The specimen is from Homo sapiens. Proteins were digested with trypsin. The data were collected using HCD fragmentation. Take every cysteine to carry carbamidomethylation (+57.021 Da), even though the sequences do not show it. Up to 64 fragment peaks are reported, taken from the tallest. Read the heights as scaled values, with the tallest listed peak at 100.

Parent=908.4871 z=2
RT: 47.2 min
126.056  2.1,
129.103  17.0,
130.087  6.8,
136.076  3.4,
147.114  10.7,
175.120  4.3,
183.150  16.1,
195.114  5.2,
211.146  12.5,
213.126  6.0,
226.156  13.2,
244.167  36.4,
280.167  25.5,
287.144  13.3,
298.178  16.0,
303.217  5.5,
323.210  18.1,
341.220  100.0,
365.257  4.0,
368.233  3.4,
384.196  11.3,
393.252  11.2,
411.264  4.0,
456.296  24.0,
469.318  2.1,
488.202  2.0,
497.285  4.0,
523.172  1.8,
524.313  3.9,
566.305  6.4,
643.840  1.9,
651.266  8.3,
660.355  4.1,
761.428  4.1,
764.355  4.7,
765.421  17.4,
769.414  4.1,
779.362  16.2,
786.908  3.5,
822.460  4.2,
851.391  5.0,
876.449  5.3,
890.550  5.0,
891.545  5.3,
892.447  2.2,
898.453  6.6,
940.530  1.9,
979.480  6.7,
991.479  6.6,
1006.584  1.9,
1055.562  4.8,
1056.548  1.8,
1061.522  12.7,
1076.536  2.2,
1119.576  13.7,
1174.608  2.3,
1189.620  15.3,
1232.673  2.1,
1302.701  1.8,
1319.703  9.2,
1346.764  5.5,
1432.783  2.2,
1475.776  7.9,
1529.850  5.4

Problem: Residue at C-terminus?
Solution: Lysine [K].

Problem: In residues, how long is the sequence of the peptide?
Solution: The peptide has 15 residues.

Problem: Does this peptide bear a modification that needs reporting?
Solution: Yes. Modification entry: acetylation on the N-terminus.

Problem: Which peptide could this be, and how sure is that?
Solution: [Acetyl]-MLPLSIKDDEYKPPK
Estimated probability: 0.99

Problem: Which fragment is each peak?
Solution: 341.220 is y3, 244.167 is y2, 280.167 is int. PLS-H2O, 323.210 is y3-H2O, 765.421 is y13(2+), 129.103 is y1-H2O, 183.150 is int. LP-CO, 298.178 is int. PLS, 1119.576 is y9, 287.144 is b2, 226.156 is y2-H2O, 211.146 is int. LP, 384.196 is b3, 147.114 is y1, 1319.703 is y11, 1475.776 is b12, 130.087 is y1-NH3, 991.479 is y8, 566.305 is b5-H2O, 1529.850 is y13, 876.449 is y7, 195.114 is int. PP, 1055.562 is b9, 660.355 is y11(2+), 761.428 is y6, 497.285 is b4, 411.264 is int. LPLS, 786.908 is b13(2+), 136.076 is imm. Y, 1432.783 is y12, 1232.673 is y10, 469.318 is y4, 488.202 is int. KDDE, 940.530 is b8, 523.172 is int. DDEY

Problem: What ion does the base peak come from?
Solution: That's y3 at m/z 341.220, in other words the last 3 residues (PPK), charge 1+.

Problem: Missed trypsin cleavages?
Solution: 1: after K7.

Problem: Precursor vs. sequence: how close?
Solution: Calc. m/z 908.4817, error +6.0 ppm.

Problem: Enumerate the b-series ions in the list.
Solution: b2, b3, b4, b8, b9, b12 and b13.